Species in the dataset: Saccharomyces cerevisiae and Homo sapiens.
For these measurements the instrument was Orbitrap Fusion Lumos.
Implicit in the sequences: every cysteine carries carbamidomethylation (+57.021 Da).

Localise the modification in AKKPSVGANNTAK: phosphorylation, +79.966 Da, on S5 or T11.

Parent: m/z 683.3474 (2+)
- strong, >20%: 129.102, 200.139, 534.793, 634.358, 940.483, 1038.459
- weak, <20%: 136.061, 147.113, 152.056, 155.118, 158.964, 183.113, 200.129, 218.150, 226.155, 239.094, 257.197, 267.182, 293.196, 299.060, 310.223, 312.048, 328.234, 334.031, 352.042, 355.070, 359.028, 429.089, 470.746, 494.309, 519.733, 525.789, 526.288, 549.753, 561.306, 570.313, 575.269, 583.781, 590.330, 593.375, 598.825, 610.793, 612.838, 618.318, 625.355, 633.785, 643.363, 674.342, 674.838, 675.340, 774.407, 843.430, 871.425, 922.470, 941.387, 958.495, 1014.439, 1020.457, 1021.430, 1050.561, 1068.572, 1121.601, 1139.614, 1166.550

Localization to S5 is in line with y6 at 618.318, y7 at 675.340 and y8 at 774.407; localization to T11 is not. The modification is placed on S5, which gives AKKPS[+79.9663]VGANNTAK.

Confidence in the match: very strong, 99%
Labelled peaks: y1 +K at 147.113, y2 +A at 218.150, y6 at 618.318, y7 +G at 675.340, y8 +V at 774.407, y10 +PS[+79.9663] at 1038.459, y10^2+ at 519.733, y11 +K at 1166.550, y11^2+ at 583.781, b2 +AK at 200.139, b3 +K at 328.234, y1-18 at 129.102, y9-98 at 843.430, y10-98 at 940.483, y10-18 at 1020.457, y10-17 at 1021.430, y10-98^2+ at 470.746, y11-98 at 1068.572, y11-98^2+ at 534.793, b2-17 at 183.113, b3-18 at 310.223, b5-98 at 494.309, b6-98 at 593.375, b11-98 at 1050.561, b11-98^2+ at 525.789, b12-98 at 1121.601, b12-98^2+ at 561.306, precursor-98^2+ at 634.358, precursor-18^2+ at 674.342, precursor-17^2+ at 674.838, internal-KP at 226.155, internal-KK at 257.197, b11-98^2+ isotope at 526.288